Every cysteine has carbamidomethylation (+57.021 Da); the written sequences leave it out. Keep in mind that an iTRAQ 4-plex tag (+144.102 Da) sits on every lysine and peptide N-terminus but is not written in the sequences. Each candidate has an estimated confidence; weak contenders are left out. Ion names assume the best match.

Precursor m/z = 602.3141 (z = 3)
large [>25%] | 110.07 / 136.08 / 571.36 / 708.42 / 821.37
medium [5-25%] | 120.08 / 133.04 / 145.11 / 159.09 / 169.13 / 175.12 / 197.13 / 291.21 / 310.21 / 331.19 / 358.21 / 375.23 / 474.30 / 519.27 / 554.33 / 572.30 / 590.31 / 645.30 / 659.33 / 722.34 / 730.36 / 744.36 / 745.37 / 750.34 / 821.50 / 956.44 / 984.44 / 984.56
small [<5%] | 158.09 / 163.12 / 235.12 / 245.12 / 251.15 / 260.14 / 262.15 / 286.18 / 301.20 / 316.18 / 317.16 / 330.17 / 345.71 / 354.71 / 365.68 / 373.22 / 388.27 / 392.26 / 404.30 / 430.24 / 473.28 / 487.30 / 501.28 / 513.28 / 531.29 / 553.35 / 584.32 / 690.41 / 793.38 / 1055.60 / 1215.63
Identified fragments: {"Imm-H": 110.07, "Imm-C(cam)": 133.04, "Imm-Y": 136.08, "tag ion": 145.11, "y1-NH3": 158.09, "Imm-W": 159.09, "int. PV-CO": 169.13, "y1": 175.12, "int. PV": 197.13, "int. HP": 235.12, "y2-NH3": 245.12, "int. LH": 251.15, "y2": 262.15, "y5++": 286.18, "int. PVL": 310.21, "b1": 331.19, "y6-H2O++": 345.71, "y6++": 354.71, "y3-NH3": 358.21, "y3": 375.23, "y4": 474.30, "b3": 519.27, "y5-H2O": 553.35, "y5-NH3": 554.33, "y5": 571.36, "b4-H2O": 572.30, "b4": 590.31, "y6-H2O": 690.41, "y6": 708.42, "a5": 722.34, "b5": 750.34, "a6": 793.38, "b6": 821.37, "y7": 821.50, "a7": 956.44, "b7": 984.44, "y8": 984.56, "y9": 1055.60, "y10": 1215.63}
Interpretation: WSTACAYLHPVLSR
Confidence: 99%
Modifications: only the fixed ones | Elemental formula: C79[13C]3H125N22[15N]O21S | Calculated mass: 1803.9212 Da | From protein: Choline dehydrogenase, mitochondrial (Chdh, Q8BJ64) | Precursor neutral mass: 1803.920 Da | Residues the ladder does not order: S2-T3

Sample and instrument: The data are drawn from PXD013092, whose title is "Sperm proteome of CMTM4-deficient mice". Sampled organism(s): Mus musculus. Cmtm4 knockout mice made by CRISPR-Cas9 show male infertility. Sperm proteins from pooled knockout and wild-type mice were compared by iTRAQ-labelled quantitative proteomics. Conditions of this sample: material: sperm; itraq mix: Cmtm4 knockout and wild type. The sample was digested using trypsin. The mass spectrometer was Q Exactive.